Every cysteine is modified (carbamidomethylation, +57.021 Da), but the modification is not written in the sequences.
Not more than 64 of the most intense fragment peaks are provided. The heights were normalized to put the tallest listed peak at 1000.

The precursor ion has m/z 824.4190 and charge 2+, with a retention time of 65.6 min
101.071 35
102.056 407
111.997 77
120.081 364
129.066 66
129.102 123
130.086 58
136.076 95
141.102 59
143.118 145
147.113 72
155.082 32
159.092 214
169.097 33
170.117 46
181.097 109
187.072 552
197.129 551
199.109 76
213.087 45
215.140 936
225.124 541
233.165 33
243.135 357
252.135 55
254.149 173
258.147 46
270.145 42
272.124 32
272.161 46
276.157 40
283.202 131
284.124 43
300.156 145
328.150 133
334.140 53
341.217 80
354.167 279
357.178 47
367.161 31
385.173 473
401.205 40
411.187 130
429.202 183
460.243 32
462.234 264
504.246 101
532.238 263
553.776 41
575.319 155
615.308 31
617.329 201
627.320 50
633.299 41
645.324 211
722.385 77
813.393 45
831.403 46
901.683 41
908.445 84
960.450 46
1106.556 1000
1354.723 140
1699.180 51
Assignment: EIEGIPTADFLWEK
Posterior probability: 99%
Could also be: nothing close
PTMs: none; Chemical formula: C77H114N16O24; Theoretical neutral mass: 1646.8192 Da; Share of listed intensity explained: 73%; Cleavages seen: 9 of 13; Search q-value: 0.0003; From protein: Fructose-bisphosphate aldolase class 1 (fda, S5ZL84); Position in protein: 91-104; Measured neutral mass: 1646.823 Da; Order not fixed by the main ion series: E1-I2, E3-G4, P6-T7, A8-D9
Peaks accounted for:
101.071 35 ?
102.056 407 a1
111.997 77 ?
120.081 364 immonium F
129.066 66 ?
129.102 123 y1-H2O
130.086 58 y1-NH3
136.076 95 ?
141.102 59 ?
143.118 145 ?
147.113 72 y1
155.082 32 ?
159.092 214 immonium W
169.097 33 ?
170.117 46 ?
181.097 109 internal PT-H2O
187.072 552 internal EG
197.129 551 ?
199.109 76 internal PT
213.087 45 ?
215.140 936 a2
225.124 541 b2-H2O
233.165 33 ?
243.135 357 b2
252.135 55 internal PTA-H2O
254.149 173 ?
258.147 46 y2-H2O
270.145 42 internal PTA
272.124 32 ?
272.161 46 ?
276.157 40 y2
283.202 131 ?
284.124 43 ?
300.156 145 internal IEG
328.150 133 ?
334.140 53 internal ADF
341.217 80 ?
354.167 279 b3-H2O
357.178 47 ?
367.161 31 ?
385.173 473 internal PTAD
401.205 40 a4
411.187 130 b4-H2O
429.202 183 b4
460.243 32 ?
462.234 264 y3
504.246 101 ?
532.238 263 internal PTADF
553.776 41 y9^2+
575.319 155 y4
615.308 31 ?
617.329 201 ?
627.320 50 ?
633.299 41 ?
645.324 211 internal PTADFL
722.385 77 y5
813.393 45 ?
831.403 46 ?
901.683 41 ?
908.445 84 y7
960.450 46 ?
1106.556 1000 y9
1354.723 140 ?
1699.180 51 ?

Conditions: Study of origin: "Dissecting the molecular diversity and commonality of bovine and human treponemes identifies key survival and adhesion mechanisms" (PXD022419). Recorded for this sample: organism: Treponema pedis; material: cell pellet. Peptides were produced with trypsin as the protease. The mass spectrometer used for acquisition was Q Exactive.